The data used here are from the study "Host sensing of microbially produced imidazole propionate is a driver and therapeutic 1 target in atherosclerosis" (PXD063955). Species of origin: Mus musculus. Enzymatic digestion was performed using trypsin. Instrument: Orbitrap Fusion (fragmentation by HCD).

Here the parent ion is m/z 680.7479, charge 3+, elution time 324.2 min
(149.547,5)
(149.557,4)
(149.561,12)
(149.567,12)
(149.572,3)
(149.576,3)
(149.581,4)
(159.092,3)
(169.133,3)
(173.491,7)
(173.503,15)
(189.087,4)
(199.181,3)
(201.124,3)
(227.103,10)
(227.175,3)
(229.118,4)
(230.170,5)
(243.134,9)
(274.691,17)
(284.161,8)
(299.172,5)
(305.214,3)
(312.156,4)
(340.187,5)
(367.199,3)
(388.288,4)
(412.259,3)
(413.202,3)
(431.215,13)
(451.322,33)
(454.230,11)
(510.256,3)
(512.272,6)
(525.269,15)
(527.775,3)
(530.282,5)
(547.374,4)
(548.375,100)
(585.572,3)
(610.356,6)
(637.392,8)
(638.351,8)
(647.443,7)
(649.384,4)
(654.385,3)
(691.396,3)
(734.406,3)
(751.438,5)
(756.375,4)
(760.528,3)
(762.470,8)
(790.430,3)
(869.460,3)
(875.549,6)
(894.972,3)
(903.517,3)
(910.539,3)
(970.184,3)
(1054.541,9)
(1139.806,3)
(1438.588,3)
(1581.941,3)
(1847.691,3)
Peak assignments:
y2 548.38
y1 451.32
y2 2+ 274.69
int. PEINA 525.27
b4 431.22
int. PEIN 454.23
int. PE 227.10
int. LE 243.13
b10 1054.54
int. PEINAL 638.35
b3-H2O 284.16
y3 647.44
b5-H2O 512.27
b5 530.28
int. INA 299.17
int. PEI 340.19
int. EV 229.12
b2 189.09
b7 756.38
int. LL-CO 199.18
int. INAL 412.26
b4-H2O 413.20
int. LL 227.18
b8 869.46
int. SL 201.12
y4 760.53
intact tag 305.21
Proposed peptide: TSLEVPEINALLLVPK(tmtpro) (confidence 99%)
Elemental formula: C88[13C]7H163N19[15N]2O27 | Calculated mass: 2039.2203 Da | Cleavages seen: 10 of 15 | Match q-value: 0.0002 | Taxon: Mus musculus